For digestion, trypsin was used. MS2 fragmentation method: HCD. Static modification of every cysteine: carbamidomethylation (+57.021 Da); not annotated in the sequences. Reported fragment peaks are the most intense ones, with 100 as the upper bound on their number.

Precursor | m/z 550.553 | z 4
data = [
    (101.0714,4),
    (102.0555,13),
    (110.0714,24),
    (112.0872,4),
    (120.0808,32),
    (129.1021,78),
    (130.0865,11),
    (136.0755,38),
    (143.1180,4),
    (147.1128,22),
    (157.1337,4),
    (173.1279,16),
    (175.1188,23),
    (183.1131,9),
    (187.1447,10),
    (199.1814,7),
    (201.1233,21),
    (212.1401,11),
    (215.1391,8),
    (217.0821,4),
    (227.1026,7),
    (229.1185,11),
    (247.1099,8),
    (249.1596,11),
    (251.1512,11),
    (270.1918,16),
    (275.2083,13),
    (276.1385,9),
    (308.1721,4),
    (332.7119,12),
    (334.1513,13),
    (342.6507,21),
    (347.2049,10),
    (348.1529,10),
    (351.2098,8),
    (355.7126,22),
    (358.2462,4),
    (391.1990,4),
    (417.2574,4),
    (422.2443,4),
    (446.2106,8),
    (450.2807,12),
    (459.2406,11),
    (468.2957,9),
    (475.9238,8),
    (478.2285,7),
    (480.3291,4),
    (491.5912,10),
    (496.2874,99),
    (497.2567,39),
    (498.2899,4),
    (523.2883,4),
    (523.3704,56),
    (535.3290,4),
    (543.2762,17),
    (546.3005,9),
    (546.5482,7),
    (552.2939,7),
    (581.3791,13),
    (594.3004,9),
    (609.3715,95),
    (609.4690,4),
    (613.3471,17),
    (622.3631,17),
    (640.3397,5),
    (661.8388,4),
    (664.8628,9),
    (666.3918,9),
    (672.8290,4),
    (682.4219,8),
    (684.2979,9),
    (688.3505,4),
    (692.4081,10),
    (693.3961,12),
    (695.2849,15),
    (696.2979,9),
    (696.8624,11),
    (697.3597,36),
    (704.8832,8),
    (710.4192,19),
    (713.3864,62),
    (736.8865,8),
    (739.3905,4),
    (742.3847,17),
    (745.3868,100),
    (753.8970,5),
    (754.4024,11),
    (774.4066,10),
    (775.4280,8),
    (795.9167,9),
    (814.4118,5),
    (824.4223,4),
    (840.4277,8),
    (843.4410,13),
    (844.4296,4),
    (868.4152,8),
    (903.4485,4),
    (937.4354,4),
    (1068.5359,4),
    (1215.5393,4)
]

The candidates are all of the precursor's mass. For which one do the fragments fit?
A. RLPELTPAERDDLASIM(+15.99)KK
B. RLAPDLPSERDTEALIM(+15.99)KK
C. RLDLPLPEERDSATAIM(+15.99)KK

The answer is RLPELTPAERDDLASIM(+15.99)KK, option A. The b and y ions that match come to 18 for A, 6 for B and 5 for C.

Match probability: 99%
Ions assigned: 147.1128 y1 +K, 275.2083 y2 +K, 422.2443 y3 +M(+15.99), 535.3290 y4 +I, 622.3631 y5 +S, 693.3961 y6 +A, 347.2049 y6++, 696.8624 y12++, 745.3868 y13++ +P, 497.2567 y13+++, 795.9167 y14++ +T, 270.1918 b2 +RL, 496.2874 b4 +PE, 609.3715 b5 +L, 710.4192 b6 +T, 355.7126 b6++, 697.3597 b12++, 753.8970 b13++ +L, 129.1021 y1-H2O, 130.0865 y1-NH3, 358.2462 y3-CH4SO, 664.8628 y12-CH4SO++, 713.3864 y13-CH4SO++, 843.4410 y15-H2O++, 175.1188 b3-H2O++, 692.4081 b6-H2O, 688.3505 b12-H2O++, 824.4223 b15-NH3++, 468.2957 a4, 581.3791 a5, 682.4219 a6, 546.3005 precursor-NH3++++, 173.1279 internal SI-CO, 183.1131 internal SI-H2O, 187.1447 internal LT-CO, 201.1233 internal SI, 215.1391 internal LT, 227.1026 internal PE, 229.1185 internal DL, 276.1385 internal M(+15.99)K, 684.2979 internal PAERDD, 102.0555 immonium E, 112.0872 immonium R-NH3, 546.5482 precursor-NH3++++ isotope